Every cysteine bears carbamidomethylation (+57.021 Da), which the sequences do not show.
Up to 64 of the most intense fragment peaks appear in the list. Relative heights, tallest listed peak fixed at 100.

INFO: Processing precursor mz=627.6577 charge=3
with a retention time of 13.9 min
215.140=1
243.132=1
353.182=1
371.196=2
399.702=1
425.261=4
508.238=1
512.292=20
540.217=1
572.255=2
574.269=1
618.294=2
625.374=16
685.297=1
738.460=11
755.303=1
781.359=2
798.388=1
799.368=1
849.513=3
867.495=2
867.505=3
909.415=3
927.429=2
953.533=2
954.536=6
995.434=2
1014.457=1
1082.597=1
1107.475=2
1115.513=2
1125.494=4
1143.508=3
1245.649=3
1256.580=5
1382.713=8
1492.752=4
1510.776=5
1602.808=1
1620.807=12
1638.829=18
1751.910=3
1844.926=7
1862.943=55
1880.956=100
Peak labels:
y3	425.261
y4	512.292
y5	625.374
y6	738.460
y7	867.505
y8	954.536
y9	1082.597
y10	1245.649
y11	1382.713
y12	1510.776
y13	1638.829
y14	1751.910
b2	243.132
b3	371.196
b6	799.368
b7	927.429
b8	1014.457
b9	1143.508
b9^2	572.255
b10	1256.580
y12-H2O	1492.752
y13-H2O	1620.807
b3-H2O	353.182
b5-H2O	618.294
b6-H2O	781.359
b7-H2O	909.415
b9-H2O	1125.494
a2	215.140
a9	1115.513
parent	1880.956
Suggested sequence: EIQQHYQSELISHIR (confidence 0.99)
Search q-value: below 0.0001
Measured neutral mass: 1879.951 Da
Order not fixed by the main ion series: H13-R15

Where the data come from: Origin (species): Akkermansia muciniphila ATCC BAA-835. Sample conditions: strain: ATCC BAA-835; treatment: monoculture; medium: BHI base medium; material: cell pellet; time: 24 h. The peptides come from proteins digested with trypsin. Measured on timsTOF Pro.